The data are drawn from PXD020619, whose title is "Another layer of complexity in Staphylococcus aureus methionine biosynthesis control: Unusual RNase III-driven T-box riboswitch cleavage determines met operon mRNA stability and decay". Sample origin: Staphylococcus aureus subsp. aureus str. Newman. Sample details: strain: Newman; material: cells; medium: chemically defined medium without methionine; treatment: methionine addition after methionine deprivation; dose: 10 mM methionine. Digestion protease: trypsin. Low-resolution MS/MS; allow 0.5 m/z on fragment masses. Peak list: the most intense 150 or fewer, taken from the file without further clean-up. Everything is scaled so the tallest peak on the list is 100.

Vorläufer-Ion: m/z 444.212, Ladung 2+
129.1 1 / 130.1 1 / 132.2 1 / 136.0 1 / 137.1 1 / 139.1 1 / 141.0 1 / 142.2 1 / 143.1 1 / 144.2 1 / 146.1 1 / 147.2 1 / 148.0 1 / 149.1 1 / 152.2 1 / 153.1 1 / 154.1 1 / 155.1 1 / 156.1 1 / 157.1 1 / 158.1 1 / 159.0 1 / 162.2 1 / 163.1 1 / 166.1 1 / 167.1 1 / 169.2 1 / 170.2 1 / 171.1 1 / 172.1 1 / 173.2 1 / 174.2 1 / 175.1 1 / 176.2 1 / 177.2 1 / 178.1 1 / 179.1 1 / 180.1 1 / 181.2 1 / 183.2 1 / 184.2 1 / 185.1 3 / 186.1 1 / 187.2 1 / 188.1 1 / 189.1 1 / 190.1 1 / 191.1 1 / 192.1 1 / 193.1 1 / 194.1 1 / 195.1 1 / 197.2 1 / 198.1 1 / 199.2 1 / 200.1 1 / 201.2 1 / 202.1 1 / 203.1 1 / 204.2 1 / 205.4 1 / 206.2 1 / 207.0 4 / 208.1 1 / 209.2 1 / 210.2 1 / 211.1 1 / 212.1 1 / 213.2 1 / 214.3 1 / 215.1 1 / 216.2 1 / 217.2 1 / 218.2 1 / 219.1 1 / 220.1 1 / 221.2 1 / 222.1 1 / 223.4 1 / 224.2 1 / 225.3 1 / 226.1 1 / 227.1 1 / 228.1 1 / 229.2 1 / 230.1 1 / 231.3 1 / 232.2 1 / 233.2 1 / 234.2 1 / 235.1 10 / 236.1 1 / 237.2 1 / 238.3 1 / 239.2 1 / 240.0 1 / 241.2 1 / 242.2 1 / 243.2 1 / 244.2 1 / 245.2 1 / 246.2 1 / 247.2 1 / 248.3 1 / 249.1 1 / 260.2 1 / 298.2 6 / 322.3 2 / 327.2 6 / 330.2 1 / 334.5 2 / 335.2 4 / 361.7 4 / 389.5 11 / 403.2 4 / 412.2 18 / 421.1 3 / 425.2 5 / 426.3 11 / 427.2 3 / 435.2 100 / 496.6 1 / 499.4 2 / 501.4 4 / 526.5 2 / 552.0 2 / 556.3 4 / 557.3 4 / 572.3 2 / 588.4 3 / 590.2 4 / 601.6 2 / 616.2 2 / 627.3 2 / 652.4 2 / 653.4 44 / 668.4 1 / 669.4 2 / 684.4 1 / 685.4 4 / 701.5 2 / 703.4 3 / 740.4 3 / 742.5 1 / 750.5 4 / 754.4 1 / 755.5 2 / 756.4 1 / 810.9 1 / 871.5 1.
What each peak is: 185.1 = y1+, 298.2 = y2+, 427.2 = y3+, 556.3 = y4+, 653.4 = y5+, 327.2 = y5++, 740.4 = y6+, 235.1 = b2+, 590.2 = b5+, 703.4 = b6+, 572.3 = b5-H2O+, 685.4 = b6-H2O+, 207.0 = a2+, 435.2 = prec-H2O++
Best hit: M(ox)SPEELR(+10)
Conf.: 95%
Could also be: M(ox)SPEEIR(+10) (confidence 5%)
The sequence fits with Ile and with Leu.
Modified residues: oxidation on M1 and a heavy SILAC label on R7; Intensity explained: 58%; Bonds covered: 6 of 6